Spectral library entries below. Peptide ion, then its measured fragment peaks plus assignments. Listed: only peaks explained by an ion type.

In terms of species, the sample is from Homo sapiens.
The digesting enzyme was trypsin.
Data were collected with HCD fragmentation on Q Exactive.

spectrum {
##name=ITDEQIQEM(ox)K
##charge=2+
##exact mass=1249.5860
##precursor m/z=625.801
#m/z,intensité [%],attribution
147.11,32,y1
187.14,100,a2
197.13,18,b2-H2O
215.14,63,b2
294.15,27,y2
312.16,23,b3-H2O
405.18,30,y3-H2O
474.18,18,TDEQ internal
487.25,25,y4-CH4SO
534.23,28,y4-NH3
551.25,60,y4
664.33,48,y5
792.39,41,y6
972.47,65,y8-CH4SO
1036.46,59,y8
1073.51,47,y9-CH4SO
1137.51,48,y9
}
Conf.: 99%

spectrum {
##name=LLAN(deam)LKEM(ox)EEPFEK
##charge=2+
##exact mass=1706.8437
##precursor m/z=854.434
#m/z,intensité [%],attribution
129.10,45,y1-H2O
147.11,32,y1
199.18,98,a2
227.18,93,b2
258.14,25,y2-H2O
276.16,24,y2
298.21,14,b3
374.17,18,EPF internal
413.24,34,b4
498.33,13,a5
520.28,98,y4
526.33,11,b5
591.77,18,y9 2+
616.31,25,y10-CH4SO 2+
631.31,11,y5-H2O
648.31,93,y10 2+
673.83,19,y11-CH4SO 2+
705.83,53,y11 2+
709.35,22,y12-CH4SO 2+
741.35,57,y12 2+
778.37,12,y6
797.89,18,y13 2+
822.43,100,p-CH4SO 2+
845.43,16,p-H2O 2+
845.92,11,p-NH3 2+
990.44,22,y8-CH4SO
1054.44,31,y8
1182.53,30,y9
1188.58,28,b10
1231.62,20,y10-CH4SO
1295.64,26,y10
1410.66,18,y11
1417.69,13,y12-CH4SO
1481.69,24,y12
}
Conf.: 99%

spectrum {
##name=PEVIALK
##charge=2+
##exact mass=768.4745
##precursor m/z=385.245
#m/z,intensité [%],attribution
129.10,71,y1-H2O
130.09,45,y1-NH3
147.11,65,y1
199.11,72,a2
227.10,100,b2
260.20,26,y2
326.17,57,b3
331.23,41,y3
413.24,27,EVIA internal
439.25,24,b4
444.32,24,y4
510.29,28,b5
543.39,64,y5
672.43,78,y6
}
Conf.: 99%

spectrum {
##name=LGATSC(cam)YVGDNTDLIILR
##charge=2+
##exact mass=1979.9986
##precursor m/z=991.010
#m/z,intensité [%],attribution
133.04,3,C(cam) immonium
171.11,7,b2
175.12,11,y1
230.11,4,GAT internal
242.15,8,b3
248.07,4,SC(cam) internal
288.20,11,y2
315.20,3,a4
324.10,3,C(cam)Y internal
325.19,6,b4-H2O
343.20,6,b4
401.29,19,y3
411.13,6,SC(cam)Y internal
412.22,5,b5-H2O
423.17,3,C(cam)YV internal
430.23,3,b5
510.20,3,SC(cam)YV internal
514.37,7,y4
572.25,4,b6-H2O
590.26,3,b6
627.46,14,y5
725.33,3,a7
735.32,5,b7-H2O
742.49,4,y6
753.33,3,b7
834.38,4,b8-H2O
843.53,5,y7
852.39,4,b8
957.57,17,y8
1072.60,12,y9
1129.62,100,y10
1228.69,46,y11
1391.75,29,y12
1551.78,18,y13
1638.82,16,y14
}
Conf.: 99%

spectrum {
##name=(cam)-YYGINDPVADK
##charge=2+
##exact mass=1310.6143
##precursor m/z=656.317
#m/z,intensité [%],attribution
129.10,8,y1-H2O
136.08,15,Y immonium
147.11,4,y1
169.13,2,PV-CO internal
193.10,100,a1
197.13,2,PV internal
262.14,5,y2
268.17,2,PVA internal
333.18,10,y3
356.16,60,a2
383.19,7,DPVA internal
384.15,7,b2
400.18,2,GIND internal
426.20,2,NDPV internal
432.25,2,y4
441.18,14,b3
511.29,2,y5-H2O
529.30,40,y5
644.32,6,y6
758.37,14,y7
871.45,5,y8
928.47,44,y9
1091.54,14,y10
}
Conf.: 85%